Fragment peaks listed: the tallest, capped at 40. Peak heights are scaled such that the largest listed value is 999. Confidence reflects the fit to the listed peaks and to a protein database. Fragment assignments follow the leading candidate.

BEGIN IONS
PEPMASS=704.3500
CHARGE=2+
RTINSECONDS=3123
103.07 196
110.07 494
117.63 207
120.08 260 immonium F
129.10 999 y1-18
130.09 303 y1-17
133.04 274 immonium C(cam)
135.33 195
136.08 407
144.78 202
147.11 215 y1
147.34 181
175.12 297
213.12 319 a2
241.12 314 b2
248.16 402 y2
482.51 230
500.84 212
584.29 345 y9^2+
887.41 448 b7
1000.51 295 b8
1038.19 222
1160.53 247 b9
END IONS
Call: (+26.02)-VDVFREDLC(+57.02)TK 0.85
Modifications: an acetaldehyde adduct on the N-terminus and carbamidomethylation on C9
Mass error: -0.7 ppm
Share of listed intensity explained: 61%
Bond coverage: 5 of 10
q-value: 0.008
Protein's organism: Homo sapiens
Observed mass: 1406.685 Da

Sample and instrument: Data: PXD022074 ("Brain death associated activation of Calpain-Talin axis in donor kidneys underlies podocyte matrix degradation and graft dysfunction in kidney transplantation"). organism=Homo sapiens. Sample details: run type: fraction series; material: kidney cortex biopsy, pooled; fraction: gel slice 17. Proteins were subjected to digestion with trypsin. The experiment used Q Exactive HF as its mass spectrometer.